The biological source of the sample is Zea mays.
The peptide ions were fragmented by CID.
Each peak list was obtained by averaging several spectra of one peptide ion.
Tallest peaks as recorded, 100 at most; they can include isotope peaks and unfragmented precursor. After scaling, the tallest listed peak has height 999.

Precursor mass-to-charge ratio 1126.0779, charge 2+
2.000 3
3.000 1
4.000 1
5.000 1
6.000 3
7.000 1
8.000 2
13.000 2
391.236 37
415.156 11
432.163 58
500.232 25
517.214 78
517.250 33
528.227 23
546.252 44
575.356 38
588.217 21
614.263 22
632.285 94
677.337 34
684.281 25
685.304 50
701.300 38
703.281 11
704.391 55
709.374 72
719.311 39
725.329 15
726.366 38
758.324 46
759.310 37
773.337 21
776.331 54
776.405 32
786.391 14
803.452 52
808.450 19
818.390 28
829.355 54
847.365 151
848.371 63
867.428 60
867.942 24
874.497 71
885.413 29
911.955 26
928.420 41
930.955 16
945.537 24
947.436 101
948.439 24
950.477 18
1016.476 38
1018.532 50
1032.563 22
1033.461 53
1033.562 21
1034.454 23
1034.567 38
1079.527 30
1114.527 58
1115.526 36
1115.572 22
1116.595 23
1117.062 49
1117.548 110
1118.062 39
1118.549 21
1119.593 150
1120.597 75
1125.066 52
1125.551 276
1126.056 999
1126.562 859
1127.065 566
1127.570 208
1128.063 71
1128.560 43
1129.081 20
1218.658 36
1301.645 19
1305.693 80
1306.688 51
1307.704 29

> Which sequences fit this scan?
SETNISSGAVSVSSAAVELALMK
Confidence: near certain, 99%

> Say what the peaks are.
- 1126.056: precursor++
- 1126.562: precursor++ isotope
- 1127.065: precursor++ 2nd isotope
- 1127.570: precursor++ 3rd isotope
- 847.365: b9
- 1119.593: y11
- 1117.548: precursor-NH3++
- 632.285: b6
- 1305.693: y13
- 1120.597: y11 isotope
- 874.497: y8
- 848.371: b9 isotope
- 1114.527: b12-H2O
- 432.163: b4
- 704.391: y6
- 829.355: b9-H2O
- 776.331: b8
- 1033.461: b11
- 803.452: y7
- 1306.688: y13 isotope
- 1117.062: precursor-H2O++
- 758.324: b8-H2O
- 928.420: b10-H2O
- 1118.062: precursor-NH3++ isotope
- 719.311: b7
- 701.300: b7-H2O
- 575.356: y5
- 391.236: y3
- 759.310: b8-NH3
- 1115.526: b12-H2O isotope
- 1218.658: y12
- 1307.704: y13 2nd isotope
- 945.537: y9
- 1034.454: b11 isotope
- 528.227: b5-NH3
- 1032.563: y10
- 614.263: b6-H2O
- 1033.562: y10 isotope
- 1118.549: precursor-NH3++ 2nd isotope

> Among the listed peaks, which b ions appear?
b4, b6, b7, b8, b9 and b11.

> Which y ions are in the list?
y3, y5, y6, y7, y8, y9, y10, y11, y12 and y13.